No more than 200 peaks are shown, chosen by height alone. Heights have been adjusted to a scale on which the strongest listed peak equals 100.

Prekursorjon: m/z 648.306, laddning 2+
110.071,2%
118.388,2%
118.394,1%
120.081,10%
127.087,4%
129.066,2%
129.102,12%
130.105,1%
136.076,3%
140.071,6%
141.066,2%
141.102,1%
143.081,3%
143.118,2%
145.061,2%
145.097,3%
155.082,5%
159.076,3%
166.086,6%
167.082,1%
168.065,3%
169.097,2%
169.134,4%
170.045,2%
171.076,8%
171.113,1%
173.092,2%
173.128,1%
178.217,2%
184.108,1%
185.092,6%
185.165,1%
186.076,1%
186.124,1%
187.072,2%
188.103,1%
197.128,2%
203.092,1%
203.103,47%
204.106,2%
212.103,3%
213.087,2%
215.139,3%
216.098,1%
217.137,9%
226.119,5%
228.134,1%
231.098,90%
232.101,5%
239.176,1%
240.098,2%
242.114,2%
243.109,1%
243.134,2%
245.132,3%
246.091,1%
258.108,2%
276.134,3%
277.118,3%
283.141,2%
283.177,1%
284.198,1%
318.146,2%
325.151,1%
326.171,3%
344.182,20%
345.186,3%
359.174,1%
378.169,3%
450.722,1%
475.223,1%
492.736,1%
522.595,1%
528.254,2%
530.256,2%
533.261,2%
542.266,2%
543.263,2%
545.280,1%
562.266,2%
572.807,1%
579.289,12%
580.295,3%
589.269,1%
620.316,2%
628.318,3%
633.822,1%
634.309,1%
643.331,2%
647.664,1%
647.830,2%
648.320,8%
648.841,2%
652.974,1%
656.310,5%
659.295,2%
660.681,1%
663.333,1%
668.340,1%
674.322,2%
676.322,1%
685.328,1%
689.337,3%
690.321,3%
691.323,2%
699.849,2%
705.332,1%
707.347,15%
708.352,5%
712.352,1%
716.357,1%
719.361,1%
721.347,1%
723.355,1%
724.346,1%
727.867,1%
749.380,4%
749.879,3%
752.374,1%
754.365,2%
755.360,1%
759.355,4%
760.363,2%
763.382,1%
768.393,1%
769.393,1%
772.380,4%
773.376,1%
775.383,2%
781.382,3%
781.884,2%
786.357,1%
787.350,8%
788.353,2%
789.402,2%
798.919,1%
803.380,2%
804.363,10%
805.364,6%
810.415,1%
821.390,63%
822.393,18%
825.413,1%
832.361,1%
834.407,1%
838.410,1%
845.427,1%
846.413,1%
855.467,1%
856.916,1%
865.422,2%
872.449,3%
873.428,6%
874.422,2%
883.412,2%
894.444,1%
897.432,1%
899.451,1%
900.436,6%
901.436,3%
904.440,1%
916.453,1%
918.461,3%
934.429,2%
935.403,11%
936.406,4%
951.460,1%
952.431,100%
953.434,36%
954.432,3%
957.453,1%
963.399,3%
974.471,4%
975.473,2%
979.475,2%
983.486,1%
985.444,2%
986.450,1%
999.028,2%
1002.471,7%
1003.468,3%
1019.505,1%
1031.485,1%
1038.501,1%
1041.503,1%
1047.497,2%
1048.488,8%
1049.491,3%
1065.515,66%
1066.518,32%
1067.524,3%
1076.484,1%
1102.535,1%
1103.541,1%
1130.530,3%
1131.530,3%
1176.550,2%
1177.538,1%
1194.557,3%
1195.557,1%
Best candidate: TEIMNQREQF
Assignment confidence: 0.99
PTMs: none
Theoretical neutral mass: 1294.5976 Da
Intensity explained: 71%
Backbone bonds with an ion: 9 of 9
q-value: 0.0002
Protein's organism: Homo sapiens
Residues whose order the peaks leave open: none
Assignments: imm. F at 120.081; y1 at 166.086; a2 at 203.103; a2 M+1 at 204.106; b2-H2O at 213.087; internal EI-CO at 215.139; internal IM-CO at 217.137; b2 at 231.098; b2 M+1 at 232.101; internal EQ-H2O at 240.098; internal NQ at 243.109; internal EI at 243.134; internal IM at 245.132; internal MN at 246.091; internal EQ at 258.108; y2-H2O at 276.134; y2-NH3 at 277.118; b3-H2O at 326.171; b3 at 344.182; b3 M+1 at 345.186; internal IMN at 359.174; b4 at 475.223; b8-H2O 2+ at 492.736; internal NQRE at 528.254; y8 2+ at 533.261; internal QREQ at 542.266; y4-NH3 at 562.266; y4 at 579.289; y4 M+1 at 580.295; b5 at 589.269; y5-H2O at 689.337; y5-NH3 at 690.321; y5-NH3 M+1 at 691.323; y5 at 707.347; y5 M+1 at 708.352; y6-H2O at 803.380; y6-NH3 at 804.363; y6-NH3 M+1 at 805.364; y6 at 821.390; y6 M+1 at 822.393; a7 at 845.427; b7 at 873.428; y7-NH3 at 935.403; y7-NH3 M+1 at 936.406; y7 at 952.431; y7 M+1 at 953.434; y7 M+2 at 954.432; a8 at 974.471; a8 M+1 at 975.473; b8-NH3 at 985.444; b8-NH3 M+1 at 986.450; b8 at 1002.471; b8 M+1 at 1003.468; y8-H2O at 1047.497; y8-NH3 at 1048.488; y8-NH3 M+1 at 1049.491; y8 at 1065.515; y8 M+1 at 1066.518; y8 M+2 at 1067.524; a9 at 1102.535; a9 M+1 at 1103.541; b9 at 1130.530; b9 M+1 at 1131.530; y9-H2O at 1176.550; y9-NH3 at 1177.538; y9 at 1194.557; y9 M+1 at 1195.557

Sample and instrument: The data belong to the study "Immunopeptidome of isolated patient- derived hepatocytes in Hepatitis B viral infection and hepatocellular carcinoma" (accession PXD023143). The sample is from Homo sapiens. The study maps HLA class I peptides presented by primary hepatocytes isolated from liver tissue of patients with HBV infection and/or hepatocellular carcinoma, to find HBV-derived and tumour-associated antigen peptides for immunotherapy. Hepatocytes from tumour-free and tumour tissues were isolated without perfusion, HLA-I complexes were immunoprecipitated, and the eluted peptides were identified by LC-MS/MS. Recorded for this sample: extract: HLA-I bound peptides (immunoprecipitation). These peptides were analyzed without prior protease digestion. Fragmentation by HCD; spectra measured on Orbitrap Fusion Lumos.